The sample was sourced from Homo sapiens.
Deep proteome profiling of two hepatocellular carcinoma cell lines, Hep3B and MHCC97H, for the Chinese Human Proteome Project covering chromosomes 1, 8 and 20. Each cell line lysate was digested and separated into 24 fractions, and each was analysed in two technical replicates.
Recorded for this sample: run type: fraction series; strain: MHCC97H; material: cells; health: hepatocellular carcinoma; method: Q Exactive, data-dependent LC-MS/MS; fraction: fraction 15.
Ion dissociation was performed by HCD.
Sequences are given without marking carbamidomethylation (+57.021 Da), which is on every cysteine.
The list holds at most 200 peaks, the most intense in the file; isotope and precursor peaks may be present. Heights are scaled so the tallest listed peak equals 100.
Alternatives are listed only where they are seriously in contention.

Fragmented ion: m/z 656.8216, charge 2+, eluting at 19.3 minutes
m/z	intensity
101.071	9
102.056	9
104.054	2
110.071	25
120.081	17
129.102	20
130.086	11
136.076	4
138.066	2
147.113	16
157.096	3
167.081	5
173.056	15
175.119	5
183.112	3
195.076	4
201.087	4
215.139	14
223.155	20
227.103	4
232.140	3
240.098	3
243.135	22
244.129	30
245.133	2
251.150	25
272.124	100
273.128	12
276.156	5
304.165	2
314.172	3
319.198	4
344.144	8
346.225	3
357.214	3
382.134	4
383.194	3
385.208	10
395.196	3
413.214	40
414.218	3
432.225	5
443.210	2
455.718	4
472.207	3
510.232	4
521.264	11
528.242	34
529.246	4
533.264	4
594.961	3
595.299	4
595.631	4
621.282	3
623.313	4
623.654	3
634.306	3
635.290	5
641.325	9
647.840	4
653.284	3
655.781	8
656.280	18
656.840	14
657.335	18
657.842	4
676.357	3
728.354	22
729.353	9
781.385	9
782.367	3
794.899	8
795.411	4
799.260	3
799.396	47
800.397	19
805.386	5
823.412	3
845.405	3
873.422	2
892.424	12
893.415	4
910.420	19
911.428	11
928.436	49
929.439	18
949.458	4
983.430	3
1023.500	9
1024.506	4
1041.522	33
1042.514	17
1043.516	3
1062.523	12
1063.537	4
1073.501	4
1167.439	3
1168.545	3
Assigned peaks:
102.056 → immonium E
110.071 → immonium H
129.102 → y1-H2O
130.086 → y1-NH3
147.113 → y1
157.096 → int. GV
173.056 → b2
201.087 → int. EA
215.139 → int. IE-CO
243.135 → int. IE
244.129 → a3
245.133 → a3 13C
272.124 → b3
273.128 → b3 13C
276.156 → y2
314.172 → int. IEA
357.214 → a4
382.134 → int. N[+0.9840]HE
385.208 → b4
413.214 → y3
414.218 → y3 13C
455.718 → y8-H2O++
510.232 → y4-H2O
521.264 → y9++
528.242 → y4
529.246 → y4 13C
623.313 → y5-H2O
641.325 → y5
728.354 → y6
729.353 → y6 13C
781.385 → y7-H2O
782.367 → y7-NH3
799.396 → y7
800.397 → y7 13C
910.420 → y8-H2O
911.428 → y8-H2O 13C
928.436 → y8
929.439 → y8 13C
1041.522 → y9
Assignment: DGVIEASIN[+0.9840]HEK
Probability correct: 99%
Runners-up: n/a
Modified residues: deamidation on N9
Elemental formula: C55H89N15O22
Bonds covered: 10 of 11
Source protein: 26S proteasome non-ATPase regulatory subunit 3 (PSMD3, O43242)
Location: 444-455
Observed mass: 1311.629 Da
Order not shown by the fragments: D1-G2